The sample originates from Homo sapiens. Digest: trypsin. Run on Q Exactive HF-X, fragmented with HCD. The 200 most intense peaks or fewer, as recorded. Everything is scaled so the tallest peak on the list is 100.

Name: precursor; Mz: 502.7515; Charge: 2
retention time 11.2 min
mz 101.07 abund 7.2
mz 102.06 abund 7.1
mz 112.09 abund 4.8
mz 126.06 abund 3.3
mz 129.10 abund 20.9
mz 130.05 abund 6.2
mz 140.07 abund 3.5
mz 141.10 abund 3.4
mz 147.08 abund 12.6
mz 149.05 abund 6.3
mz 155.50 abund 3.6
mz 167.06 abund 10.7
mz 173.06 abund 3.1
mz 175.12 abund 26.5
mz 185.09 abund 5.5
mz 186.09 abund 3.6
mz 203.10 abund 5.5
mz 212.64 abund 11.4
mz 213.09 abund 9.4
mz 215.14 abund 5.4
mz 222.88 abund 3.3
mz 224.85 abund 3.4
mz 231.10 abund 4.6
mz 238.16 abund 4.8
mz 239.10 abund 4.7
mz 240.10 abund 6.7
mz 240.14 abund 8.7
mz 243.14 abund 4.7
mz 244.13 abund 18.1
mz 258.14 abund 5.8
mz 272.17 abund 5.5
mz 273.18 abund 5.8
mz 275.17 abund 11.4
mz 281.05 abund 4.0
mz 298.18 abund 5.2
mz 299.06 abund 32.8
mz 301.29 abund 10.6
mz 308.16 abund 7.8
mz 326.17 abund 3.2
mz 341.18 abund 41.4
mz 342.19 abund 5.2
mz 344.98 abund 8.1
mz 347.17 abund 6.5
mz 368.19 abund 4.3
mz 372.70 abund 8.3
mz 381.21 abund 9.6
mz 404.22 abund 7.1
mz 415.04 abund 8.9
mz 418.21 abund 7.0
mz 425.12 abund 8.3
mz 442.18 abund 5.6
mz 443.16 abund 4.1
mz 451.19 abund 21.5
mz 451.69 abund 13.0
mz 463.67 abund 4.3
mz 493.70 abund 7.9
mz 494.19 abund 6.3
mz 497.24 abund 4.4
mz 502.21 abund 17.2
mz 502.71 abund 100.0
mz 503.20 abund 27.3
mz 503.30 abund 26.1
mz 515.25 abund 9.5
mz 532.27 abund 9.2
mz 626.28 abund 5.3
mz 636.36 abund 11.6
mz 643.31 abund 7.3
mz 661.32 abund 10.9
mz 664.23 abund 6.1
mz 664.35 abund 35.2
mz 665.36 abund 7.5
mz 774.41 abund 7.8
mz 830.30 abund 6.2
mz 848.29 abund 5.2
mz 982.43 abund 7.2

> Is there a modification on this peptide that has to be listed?
No, none.

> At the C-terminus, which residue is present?
The residue is glutamine (Q).

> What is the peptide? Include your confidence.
{"ETIEQEKQ": "99%"}

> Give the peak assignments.
m/z 147.08: y1
m/z 275.17: y2
m/z 404.22: y3
m/z 532.27: y4
m/z 661.32: y5
m/z 774.41: y6
m/z 231.10: b2
m/z 130.05: y1-NH3
m/z 258.14: y2-NH3
m/z 515.25: y4-NH3
m/z 643.31: y5-H2O
m/z 213.09: b2-H2O
m/z 326.17: b3-H2O
m/z 102.06: a1
m/z 203.10: a2
m/z 101.07: imm(Q)

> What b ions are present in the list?
b2.